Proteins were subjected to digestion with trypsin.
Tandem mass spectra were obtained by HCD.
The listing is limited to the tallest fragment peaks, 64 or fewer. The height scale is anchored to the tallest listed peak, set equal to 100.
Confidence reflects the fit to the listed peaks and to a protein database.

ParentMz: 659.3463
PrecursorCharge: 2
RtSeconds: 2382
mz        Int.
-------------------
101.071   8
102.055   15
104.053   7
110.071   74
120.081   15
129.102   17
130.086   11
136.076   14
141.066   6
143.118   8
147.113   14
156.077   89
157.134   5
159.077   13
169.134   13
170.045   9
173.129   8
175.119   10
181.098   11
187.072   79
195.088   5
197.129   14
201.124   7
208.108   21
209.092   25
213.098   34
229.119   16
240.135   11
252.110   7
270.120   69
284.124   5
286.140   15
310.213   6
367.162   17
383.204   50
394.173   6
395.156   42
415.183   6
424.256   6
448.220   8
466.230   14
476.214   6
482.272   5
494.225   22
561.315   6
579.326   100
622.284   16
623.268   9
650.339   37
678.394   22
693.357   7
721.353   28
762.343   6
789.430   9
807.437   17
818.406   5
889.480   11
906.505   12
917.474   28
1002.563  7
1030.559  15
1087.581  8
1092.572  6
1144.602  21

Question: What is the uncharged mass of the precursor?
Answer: 1316.678 Da, found by subtracting 1.00728 from the m/z and multiplying the difference by 2.

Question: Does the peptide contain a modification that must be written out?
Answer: Negative.

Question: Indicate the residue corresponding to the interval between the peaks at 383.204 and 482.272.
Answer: The match is valine (V): gap 99.068, residue mass 99.068.

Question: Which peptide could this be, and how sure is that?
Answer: QPGEVEVPVIGGH (confident)

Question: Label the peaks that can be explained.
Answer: 101.071 -> a1, 102.055 -> imm E, 110.071 -> imm H, 156.077 -> y1, 159.077 -> int(GE-CO), 169.134 -> int(VP-CO), 187.072 -> int(GE), 195.088 -> y2-H2O, 197.129 -> int(VP), 201.124 -> int(EV-CO), 208.108 -> b2-H2O, 209.092 -> b2-NH3, 213.098 -> y2, 229.119 -> int(EV), 252.110 -> y3-H2O, 270.120 -> y3, 284.124 -> int(PGE), 286.140 -> int(GEV), 310.213 -> int(PVI), 383.204 -> y4, 394.173 -> b4-H2O, 395.156 -> b4-NH3, 415.183 -> int(GEVE), 424.256 -> int(PVIGG), 482.272 -> y5, 494.225 -> b5-NH3, 579.326 -> y6, 622.284 -> b6-H2O, 623.268 -> b6-NH3, 650.339 -> precursor-H2O 2+, 678.394 -> y7, 721.353 -> b7-H2O, 789.430 -> y8-H2O, 807.437 -> y8, 818.406 -> b8-H2O, 906.505 -> y9, 917.474 -> b9-H2O, 1030.559 -> b10-H2O, 1087.581 -> b11-H2O, 1092.572 -> y11, 1144.602 -> b12-H2O

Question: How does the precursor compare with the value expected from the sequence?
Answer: Since the calculated m/z is 659.3435, the error works out to +4.2 ppm.